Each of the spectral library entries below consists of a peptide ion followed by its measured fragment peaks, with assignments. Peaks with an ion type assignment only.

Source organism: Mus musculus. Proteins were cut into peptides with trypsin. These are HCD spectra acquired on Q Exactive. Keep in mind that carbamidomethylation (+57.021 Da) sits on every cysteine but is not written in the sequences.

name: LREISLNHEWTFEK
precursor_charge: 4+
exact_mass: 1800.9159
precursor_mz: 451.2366
peakList:
  129.103: 76  # y1-H2O+
  130.086: 60  # y1-NH3+
  147.113: 78  # y1+
  159.091: 17  # immonium W
  173.129: 49  # internal-IS-CO
  201.124: 22  # internal-IS
  252.110: 27  # internal-NH
  253.166: 67  # b2-NH3+
  258.145: 40  # y2-H2O+
  270.193: 49  # b2+
  276.156: 27  # y2+
  300.179: 26  # b5++
  371.240: 96  # a3+
  399.235: 100  # b3+
  423.225: 42  # y3+
  484.326: 29  # a4+
  488.730: 21  # y7++
  489.233: 24  # y7++ M+1
  512.321: 46  # b4+
  524.274: 34  # y4+
  537.239: 21  # y8-NH3++
  545.753: 61  # y8++
  546.796: 11  # b9++
  581.342: 28  # b5-H2O+
  593.781: 18  # y9-NH3++
  599.355: 32  # b5+
  602.291: 19  # y9++
  602.796: 20  # y9++ M+1
  637.300: 30  # y10-NH3++
  645.812: 60  # y10++
  710.353: 40  # y5+
  826.482: 19  # b7+
  839.399: 39  # y6+
  976.449: 25  # y7+
Probability: 99%

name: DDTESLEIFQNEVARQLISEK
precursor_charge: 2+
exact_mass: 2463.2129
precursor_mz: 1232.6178
peakList:
  276.156: 16  # y2+
  363.188: 98  # y3+
  476.275: 49  # y4+
  548.186: 10  # b5+
  589.360: 12  # y5+
  661.269: 16  # b6+
  772.309: 19  # b7-H2O+
  790.314: 49  # b7+
  837.958: 10  # y14++
  873.519: 11  # y7+
  959.039: 11  # y16++
  1002.548: 15  # y17++
  1117.595: 74  # y19++
  1175.101: 46  # y20++
  1223.621: 17  # parent-H2O++
  1224.116: 84  # parent-NH3++
  1286.709: 14  # y11+
  1561.830: 100  # y13+
  1674.924: 13  # y14+
  1803.958: 14  # y15+
  1988.947: 24  # b17+
  2102.055: 54  # b18+
Probability: 99%

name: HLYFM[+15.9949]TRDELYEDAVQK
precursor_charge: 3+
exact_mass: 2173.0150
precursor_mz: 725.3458
peakList:
  223.156: 83  # a2+
  251.151: 100  # b2+
  257.162: 28  # y2-H2O+
  258.145: 47  # y2-NH3+
  275.172: 33  # y2+
  396.203: 20  # b3-H2O+
  445.279: 23  # y4+
  560.300: 13  # y5+
  661.815: 16  # b10++
  704.011: 40  # parent-CH4SO+++
  743.348: 11  # b11++
  807.864: 10  # b12++
  865.382: 44  # b13++
  880.911: 16  # y14++
  900.902: 64  # b14++
  930.447: 52  # y15-CH4SO++
  950.439: 17  # b15++
  962.446: 77  # y15++
  986.990: 15  # y16-CH4SO++
  1018.991: 17  # y16++
Probability: 99%

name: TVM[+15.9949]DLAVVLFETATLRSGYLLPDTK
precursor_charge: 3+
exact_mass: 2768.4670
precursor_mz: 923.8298
peakList:
  201.124: 28  # b2+
  248.161: 52  # y2+
  263.070: 41  # internal-M[+15.9949]D
  348.157: 14  # b3+
  376.155: 25  # internal-M[+15.9949]DL
  445.176: 8  # b4-H2O+
  460.241: 93  # y4+
  463.186: 29  # b4+
  548.278: 14  # a5+
  558.258: 14  # b5-H2O+
  573.326: 12  # y5+
  576.269: 11  # b5+
  629.298: 19  # b6-H2O+
  647.307: 20  # b6+
  728.368: 10  # b7-H2O+
  746.374: 10  # b7+
  768.426: 10  # y14++
  832.948: 13  # y15++
  906.485: 35  # y8+
  963.025: 54  # y17++
  1012.560: 80  # y18++
  1062.094: 80  # y19++
  1097.614: 100  # y20++
  1154.162: 13  # y21++
  1154.657: 21  # y21++ M+1
  1253.184: 21  # y23-CH4SO++
  1285.195: 36  # y23++
Probability: 99%

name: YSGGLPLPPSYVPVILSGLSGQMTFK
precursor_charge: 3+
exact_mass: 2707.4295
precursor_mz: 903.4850
peakList:
  197.129: 35  # internal-VP
  211.145: 6  # internal-LP
  258.146: 5  # internal-LSG
  294.182: 16  # y2+
  310.213: 28  # internal-PVI
  315.167: 10  # internal-SGGL
  365.147: 7  # b4+
  395.230: 20  # y3+
  423.298: 9  # internal-PVIL
  445.210: 6  # internal-PPSY
  450.236: 19  # a5+
  460.220: 6  # b5-H2O+
  478.231: 24  # b5+
  526.268: 18  # y4+
  544.278: 40  # internal-PPSYV
  575.285: 7  # b6+
  654.329: 5  # y5+
  660.373: 18  # a7+
  670.359: 8  # b7-H2O+
  688.368: 40  # b7+
  711.351: 60  # y6+
  739.411: 6  # y14++
  798.383: 72  # y7+
  911.466: 27  # y8+
  968.488: 88  # y9+
  1002.048: 7  # y19-H2O++
  1011.045: 38  # y19++
  1055.522: 100  # y10+
  1132.571: 28  # b11+
  1150.602: 6  # y11-H2O+
  1168.606: 42  # y11+
  1203.641: 6  # a12+
  1213.630: 5  # b12-H2O+
  1231.641: 86  # b12+
  1281.690: 22  # y12+
  1380.760: 5  # y13+
  1427.764: 42  # b14+
  1477.811: 31  # y14+
  1540.845: 20  # b15+
Probability: 99%